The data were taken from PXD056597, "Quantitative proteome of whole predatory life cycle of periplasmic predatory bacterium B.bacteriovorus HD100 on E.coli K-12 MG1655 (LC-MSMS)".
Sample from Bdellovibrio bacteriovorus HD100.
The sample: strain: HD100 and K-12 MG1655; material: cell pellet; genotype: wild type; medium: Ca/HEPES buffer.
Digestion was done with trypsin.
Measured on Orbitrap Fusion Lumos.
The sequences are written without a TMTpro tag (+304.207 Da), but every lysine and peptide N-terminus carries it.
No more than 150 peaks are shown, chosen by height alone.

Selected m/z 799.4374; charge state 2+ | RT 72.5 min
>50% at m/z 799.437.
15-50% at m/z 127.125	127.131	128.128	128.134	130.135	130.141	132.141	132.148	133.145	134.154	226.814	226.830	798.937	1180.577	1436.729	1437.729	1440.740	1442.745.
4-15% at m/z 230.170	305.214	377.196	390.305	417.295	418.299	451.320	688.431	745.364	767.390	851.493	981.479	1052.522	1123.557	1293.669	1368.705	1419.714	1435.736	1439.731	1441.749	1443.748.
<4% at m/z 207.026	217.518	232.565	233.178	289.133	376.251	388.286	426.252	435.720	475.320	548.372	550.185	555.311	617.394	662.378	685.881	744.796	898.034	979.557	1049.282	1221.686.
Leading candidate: IGAAAYQLEAMR - 99%
Modifications: only the fixed ones; Formula: C64[13C]7H117N17[15N]2O20S; Monoisotopic mass: 1596.8619 Da; Precursor error: -1.0 ppm; Matched intensity: 55%; Cleavages seen: 8 of 11; Protein match: Acyl-coenzyme A dehydrogenase (Bd2174, Q6ML47); Position in protein: 429-440; Taxon: Bdellovibrio bacteriovorus; Order not fixed by the main ion series: L8-E9, A10-R12
Identified fragments: 127.125 = reporter, 127.131 = reporter, 128.128 = reporter, 128.134 = reporter, 130.135 = reporter, 130.141 = reporter, 132.141 = reporter, 132.148 = reporter, 133.145 = reporter, 134.154 = reporter, 289.133 = y2-NH3, 305.214 = whole tag, 377.196 = y3, 390.305 = a1, 418.299 = b1, 475.320 = b2, 617.394 = b4, 688.431 = b5, 799.437 = parent²⁺, 851.493 = b6, 979.557 = b7, 981.479 = y8, 1052.522 = y9, 1123.557 = y10, 1180.577 = y11, 1221.686 = b9